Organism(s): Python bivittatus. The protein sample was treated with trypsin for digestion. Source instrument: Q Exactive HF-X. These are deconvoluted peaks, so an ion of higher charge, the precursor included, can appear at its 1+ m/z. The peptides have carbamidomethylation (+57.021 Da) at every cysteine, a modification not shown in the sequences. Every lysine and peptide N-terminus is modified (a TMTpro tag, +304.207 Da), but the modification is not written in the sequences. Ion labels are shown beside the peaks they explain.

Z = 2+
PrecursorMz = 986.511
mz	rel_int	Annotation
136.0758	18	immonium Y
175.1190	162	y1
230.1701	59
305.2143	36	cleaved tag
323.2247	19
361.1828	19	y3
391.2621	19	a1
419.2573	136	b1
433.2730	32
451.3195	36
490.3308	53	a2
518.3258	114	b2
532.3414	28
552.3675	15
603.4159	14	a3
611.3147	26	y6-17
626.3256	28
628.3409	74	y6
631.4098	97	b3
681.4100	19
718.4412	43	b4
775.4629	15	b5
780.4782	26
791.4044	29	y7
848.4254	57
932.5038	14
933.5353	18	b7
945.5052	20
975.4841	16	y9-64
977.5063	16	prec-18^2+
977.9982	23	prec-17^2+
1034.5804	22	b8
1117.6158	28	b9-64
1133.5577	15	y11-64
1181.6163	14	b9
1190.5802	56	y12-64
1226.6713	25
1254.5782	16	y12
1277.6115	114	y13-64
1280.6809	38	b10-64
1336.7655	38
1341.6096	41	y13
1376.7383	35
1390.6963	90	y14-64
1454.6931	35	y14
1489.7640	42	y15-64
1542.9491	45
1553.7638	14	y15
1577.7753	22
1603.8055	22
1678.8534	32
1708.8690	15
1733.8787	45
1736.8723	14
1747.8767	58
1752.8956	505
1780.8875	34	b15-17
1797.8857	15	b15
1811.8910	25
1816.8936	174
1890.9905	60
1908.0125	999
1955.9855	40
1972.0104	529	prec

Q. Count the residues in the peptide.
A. A total of 16 residues.

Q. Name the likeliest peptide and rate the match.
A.
1. NVLSGGTTM[+15.9949]YPGIADR (99%)

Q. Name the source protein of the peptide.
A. Actin, alpha cardiac muscle 1-like isoform X2 (LOC103065681, A0A9F2RAD0), residues 300 to 315; it is shared, with other genes numbering 3.

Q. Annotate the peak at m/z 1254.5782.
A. Ion y12 is the peak at m/z 1254.5782: the last 12 residues (GGTTMYPGIADR), charge 1+.